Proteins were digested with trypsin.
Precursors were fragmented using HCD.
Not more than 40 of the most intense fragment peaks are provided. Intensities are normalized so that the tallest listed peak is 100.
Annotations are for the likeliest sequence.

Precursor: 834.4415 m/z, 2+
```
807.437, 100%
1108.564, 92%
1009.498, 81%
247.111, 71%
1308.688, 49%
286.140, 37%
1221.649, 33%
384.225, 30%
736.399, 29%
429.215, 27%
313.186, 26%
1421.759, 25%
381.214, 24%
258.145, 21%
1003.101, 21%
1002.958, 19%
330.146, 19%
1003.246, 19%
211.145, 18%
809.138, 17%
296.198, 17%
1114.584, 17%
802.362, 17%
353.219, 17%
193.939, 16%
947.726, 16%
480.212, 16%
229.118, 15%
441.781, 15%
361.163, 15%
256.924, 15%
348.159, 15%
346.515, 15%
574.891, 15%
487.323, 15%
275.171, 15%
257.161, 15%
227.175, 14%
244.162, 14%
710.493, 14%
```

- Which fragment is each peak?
  - 736.399: y6
- 807.437: y7
- 1009.498: y9
- 1108.564: y10
- 1221.649: y11
- 1308.688: y12
- 1421.759: y13
- 247.111: b2
- 296.198: b3-64
- 429.215: b4-18
- 211.145: int PL
- 330.146: int M[Oxidation]LS-18
- 348.159: int M[Oxidation]LS

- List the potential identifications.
  VM[Oxidation]LSIVSDAPLYSTR
How sure: 90%

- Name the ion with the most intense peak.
  The signal at m/z 807.437 is annotated y7: the last 7 residues (APLYSTR), charge 1+.

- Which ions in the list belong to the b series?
  b2.

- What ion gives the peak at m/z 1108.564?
  It is y10 at m/z 1108.564: the last 10 residues (VSDAPLYSTR), charge 1+.

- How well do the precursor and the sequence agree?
  +5.1 ppm, based on a calculated m/z of 834.4373.